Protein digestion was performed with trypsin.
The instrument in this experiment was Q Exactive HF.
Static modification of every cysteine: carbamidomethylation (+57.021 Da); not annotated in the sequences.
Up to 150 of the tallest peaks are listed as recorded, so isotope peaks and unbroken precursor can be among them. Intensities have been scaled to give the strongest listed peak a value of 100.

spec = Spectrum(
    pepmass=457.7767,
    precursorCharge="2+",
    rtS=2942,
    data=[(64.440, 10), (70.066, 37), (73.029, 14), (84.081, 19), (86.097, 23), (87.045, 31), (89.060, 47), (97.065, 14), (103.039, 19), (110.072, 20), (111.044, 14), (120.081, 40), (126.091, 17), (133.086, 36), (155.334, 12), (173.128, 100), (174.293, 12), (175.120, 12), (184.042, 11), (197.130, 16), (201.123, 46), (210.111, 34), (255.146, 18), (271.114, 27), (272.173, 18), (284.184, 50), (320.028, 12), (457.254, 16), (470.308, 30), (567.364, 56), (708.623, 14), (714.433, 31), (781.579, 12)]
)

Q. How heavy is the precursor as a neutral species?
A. Evaluating 2 × (m/z − 1.00728) gives 913.539 Da.

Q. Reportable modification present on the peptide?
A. Negative.

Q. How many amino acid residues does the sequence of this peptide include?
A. The peptide is 8 residues long.

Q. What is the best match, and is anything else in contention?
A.
1. TVFPVVPR: very high

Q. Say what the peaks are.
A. imm. P at 70.066, imm. F at 120.081, a2 at 173.128, y1 at 175.120, int(PV) at 197.130, b2 at 201.123, y2-NH3 at 255.146, y2 at 272.173, y5++ at 284.184, y4 at 470.308, y5 at 567.364, y6 at 714.433